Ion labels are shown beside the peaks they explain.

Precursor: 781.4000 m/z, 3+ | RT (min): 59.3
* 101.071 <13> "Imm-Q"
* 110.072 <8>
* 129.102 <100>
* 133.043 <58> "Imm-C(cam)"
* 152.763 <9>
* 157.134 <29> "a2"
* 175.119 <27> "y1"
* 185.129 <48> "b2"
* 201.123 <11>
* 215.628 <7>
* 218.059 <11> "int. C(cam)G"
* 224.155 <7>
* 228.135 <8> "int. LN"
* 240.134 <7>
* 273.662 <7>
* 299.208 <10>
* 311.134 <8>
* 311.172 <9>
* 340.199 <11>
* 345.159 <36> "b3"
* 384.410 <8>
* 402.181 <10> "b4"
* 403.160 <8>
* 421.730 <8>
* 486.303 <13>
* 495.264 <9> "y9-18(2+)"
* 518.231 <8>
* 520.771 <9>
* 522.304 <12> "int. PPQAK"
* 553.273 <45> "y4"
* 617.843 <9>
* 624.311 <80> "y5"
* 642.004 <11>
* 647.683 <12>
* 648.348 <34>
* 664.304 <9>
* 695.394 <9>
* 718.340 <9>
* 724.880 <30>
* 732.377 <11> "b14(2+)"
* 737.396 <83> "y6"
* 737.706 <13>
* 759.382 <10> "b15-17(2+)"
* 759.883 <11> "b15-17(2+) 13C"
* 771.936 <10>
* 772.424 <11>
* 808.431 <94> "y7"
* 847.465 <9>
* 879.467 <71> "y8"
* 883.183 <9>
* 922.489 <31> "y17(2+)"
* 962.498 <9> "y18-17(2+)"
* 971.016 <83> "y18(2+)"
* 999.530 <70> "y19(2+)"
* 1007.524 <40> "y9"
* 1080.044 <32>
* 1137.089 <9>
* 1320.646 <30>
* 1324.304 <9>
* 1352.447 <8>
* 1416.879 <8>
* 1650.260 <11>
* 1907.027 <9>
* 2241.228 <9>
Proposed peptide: IAC(cam)GPPQAKLNGQQAALASQYR
Chance of being right: 0.90
Runners-up: none close
PTMs: carbamidomethylation on C3; Molecular formula: C100H164N32O31S; Precursor mass error: -7.6 ppm; Cleavages seen: 11 of 21; Protein match: Protein PRRC2C (PRRC2C, Q9Y520); Location: 221-242; Species: Homo sapiens; Precursor neutral mass: 2341.178 Da

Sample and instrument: Sample: Homo sapiens. The study develops serial RNA interactome capture (serIC), repeated oligo-dT purification of UV-crosslinked poly(A) RNA-protein complexes, and applies it to nuclei of proliferating K562 cells to define the nuclear RNA-binding proteome. UV-crosslinked samples are compared with non-crosslinked controls across several replicate experiments. Whole proteomes of nuclear and cytoplasmic fractions are also measured for protein abundance. Recorded for this sample: strain: K562; material: cytoplasmic fraction; extract: total protein; method: nanoLC-MS/MS Q Exactive Plus, data-dependent. For digestion, trypsin was used. Dissociation method: HCD.